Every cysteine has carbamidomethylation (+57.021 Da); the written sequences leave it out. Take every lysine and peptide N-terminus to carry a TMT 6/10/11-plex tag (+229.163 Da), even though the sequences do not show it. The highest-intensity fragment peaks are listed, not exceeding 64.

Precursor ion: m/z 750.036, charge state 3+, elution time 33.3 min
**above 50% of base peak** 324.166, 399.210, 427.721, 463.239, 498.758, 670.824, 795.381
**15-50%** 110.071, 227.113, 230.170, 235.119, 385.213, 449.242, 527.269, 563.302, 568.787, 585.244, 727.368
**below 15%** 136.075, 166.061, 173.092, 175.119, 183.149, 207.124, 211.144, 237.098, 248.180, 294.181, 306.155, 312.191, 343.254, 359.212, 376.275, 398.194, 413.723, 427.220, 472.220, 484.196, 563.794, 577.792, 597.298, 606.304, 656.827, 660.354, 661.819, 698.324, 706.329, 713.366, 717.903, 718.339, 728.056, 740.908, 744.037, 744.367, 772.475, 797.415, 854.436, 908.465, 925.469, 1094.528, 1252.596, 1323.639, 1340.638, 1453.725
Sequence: EFGPHGAAGTGELPLTCPHA - 90%
Molecular formula: C96[13C]4H151N26[15N]O30S
Calculated monoisotopic mass: 2247.0945 Da
Matched intensity: 83%
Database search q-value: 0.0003
Specificity: one end was not made by the enzyme
Order taken from the database: F2-G3, H19-A20
Interpreted peaks:
110.071 → immonium H
183.149 → internal-LP-CO
207.124 → internal-PH-CO
211.144 → internal-LP
227.113 → y2
230.170 → tag ion
235.119 → internal-PH
294.181 → internal-PLT-H2O
306.155 → y3-H2O
312.191 → internal-PLT
324.166 → y3
359.212 → b1
398.194 → y7++
399.210 → b5++
427.721 → b6++
463.239 → b7++
472.220 → internal-PLTC
484.196 → y4
498.758 → b8++
527.269 → b9++
563.302 → b3
568.787 → b10-H2O++
577.792 → b10++
585.244 → y5
597.298 → b11-H2O++
606.304 → b11++
660.354 → b4
661.819 → b12-H2O++
670.824 → b12++
698.324 → y6
706.329 → internal-PLTCPH
727.368 → b13++
744.037 → p-H2O+++
744.367 → p-NH3+++
795.381 → y7
797.415 → b5
854.436 → b6
908.465 → y8
925.469 → b7
1094.528 → y10
1252.596 → y12
1323.639 → y13
1340.638 → b12
1453.725 → b13

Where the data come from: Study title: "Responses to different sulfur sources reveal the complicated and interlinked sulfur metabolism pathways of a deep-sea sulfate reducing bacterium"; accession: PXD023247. Organism of origin: Oceanidesulfovibrio marinus. Recorded for this sample: run type: fraction series; strain: CS1; material: cells. The protease used was trypsin. The mass spectrometer used was Q Exactive Plus, with HCD as the fragmentation method.